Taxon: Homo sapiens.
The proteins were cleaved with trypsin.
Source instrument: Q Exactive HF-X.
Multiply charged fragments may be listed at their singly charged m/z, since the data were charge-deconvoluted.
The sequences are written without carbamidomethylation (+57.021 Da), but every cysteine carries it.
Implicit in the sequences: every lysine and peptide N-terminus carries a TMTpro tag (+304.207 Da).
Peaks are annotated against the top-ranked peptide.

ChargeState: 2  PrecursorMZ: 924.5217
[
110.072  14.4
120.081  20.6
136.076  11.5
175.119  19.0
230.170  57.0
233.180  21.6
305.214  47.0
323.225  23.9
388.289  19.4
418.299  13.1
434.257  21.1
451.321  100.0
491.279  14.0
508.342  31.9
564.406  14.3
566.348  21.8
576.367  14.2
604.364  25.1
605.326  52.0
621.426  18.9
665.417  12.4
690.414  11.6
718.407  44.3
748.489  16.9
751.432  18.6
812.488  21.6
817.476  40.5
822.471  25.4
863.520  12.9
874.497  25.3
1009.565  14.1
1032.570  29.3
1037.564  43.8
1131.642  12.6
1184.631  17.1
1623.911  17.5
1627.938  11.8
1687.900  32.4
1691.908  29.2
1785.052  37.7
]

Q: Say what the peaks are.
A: y(1) +K 451.321, y(2) +L 564.406, y(4) +TM[Oxidation] 812.488, b(1) +E 434.257, b(2) +G 491.279, b(3) +I 604.364, b(4) +F 751.432, b(5) +A 822.471, y(4)-64 748.489, y(5)-64 863.520, y(6)-17 1009.565, a(3) 576.367, imm F 120.081, whole tag 305.214

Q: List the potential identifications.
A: EGIFAVDTM[Oxidation]LK, 99%

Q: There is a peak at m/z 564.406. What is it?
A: It is y(2) at m/z 564.406: the last 2 residues (LK), charge 1+.

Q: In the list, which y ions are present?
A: y1, y2 and y4.